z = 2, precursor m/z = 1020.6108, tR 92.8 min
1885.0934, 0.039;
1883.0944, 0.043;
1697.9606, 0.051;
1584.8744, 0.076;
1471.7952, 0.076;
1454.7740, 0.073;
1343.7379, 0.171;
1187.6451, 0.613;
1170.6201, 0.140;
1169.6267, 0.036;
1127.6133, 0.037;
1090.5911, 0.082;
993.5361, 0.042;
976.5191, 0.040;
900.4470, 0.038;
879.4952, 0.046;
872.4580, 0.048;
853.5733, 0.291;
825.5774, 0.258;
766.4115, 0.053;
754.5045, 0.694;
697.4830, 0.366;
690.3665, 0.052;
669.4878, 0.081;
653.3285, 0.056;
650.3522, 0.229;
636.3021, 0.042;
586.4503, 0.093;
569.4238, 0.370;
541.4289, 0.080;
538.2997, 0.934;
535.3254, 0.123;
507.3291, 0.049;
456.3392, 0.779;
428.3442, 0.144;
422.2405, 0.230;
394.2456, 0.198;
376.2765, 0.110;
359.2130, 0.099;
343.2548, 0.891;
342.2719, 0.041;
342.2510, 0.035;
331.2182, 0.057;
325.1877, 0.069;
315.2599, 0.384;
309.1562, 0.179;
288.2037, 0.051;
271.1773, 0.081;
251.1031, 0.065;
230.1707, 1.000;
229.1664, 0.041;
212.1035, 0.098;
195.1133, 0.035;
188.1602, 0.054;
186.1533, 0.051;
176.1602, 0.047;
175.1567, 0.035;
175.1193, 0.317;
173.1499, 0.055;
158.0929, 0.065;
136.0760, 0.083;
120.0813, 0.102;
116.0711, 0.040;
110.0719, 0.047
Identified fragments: y1 +R = 175.1193, y2 +L = 288.2037, y4 +SY = 538.2997, y5 +D = 653.3285, y6 +I = 766.4115, y7 +I = 879.4952, y8 +N = 993.5361, y9 +P = 1090.5911, y10 +P = 1187.6451, y12 +GV = 1343.7379, y13 +Q = 1471.7952, y14 +L = 1584.8744, y15 +L = 1697.9606, b1 +(tmt)-L = 343.2548, b2 +L = 456.3392, b3 +L = 569.4238, b4 +Q = 697.4830, b5 +G = 754.5045, b6 +V = 853.5733, y1-NH3 = 158.0929, y2-NH3 = 271.1773, y5-NH3 = 636.3021, y8-NH3 = 976.5191, y10-H2O = 1169.6267, y10-NH3 = 1170.6201, y13-NH3 = 1454.7740, a1 = 315.2599, a2 = 428.3442, a3 = 541.4289, a4 = 669.4878, a6 = 825.5774, int. PP = 195.1133, int. PN = 212.1035, int. SY = 251.1031, int. PPN = 309.1562, int. PNI = 325.1877, int. PPNI = 422.2405, int. PPNII = 535.3254, int. PPNIID = 650.3522, immonium Y = 136.0760, intact tag = 230.1707
Rank 1: (tmt)-LLLQGVPPNIIDSYLR (almost certain)
Modifications: a TMT 6/10/11-plex tag on the N-terminus | Precursor mass error: +4.3 ppm | Matched intensity: 87% | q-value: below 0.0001

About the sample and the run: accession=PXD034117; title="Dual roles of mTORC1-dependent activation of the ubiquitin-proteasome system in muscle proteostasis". Source species: Mus musculus. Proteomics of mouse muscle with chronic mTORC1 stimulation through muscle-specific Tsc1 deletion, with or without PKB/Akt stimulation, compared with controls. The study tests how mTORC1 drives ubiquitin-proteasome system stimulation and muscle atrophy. Recorded for this sample: material: skeletal muscle. Digest: trypsin. Acquisition was done on Q Exactive HF.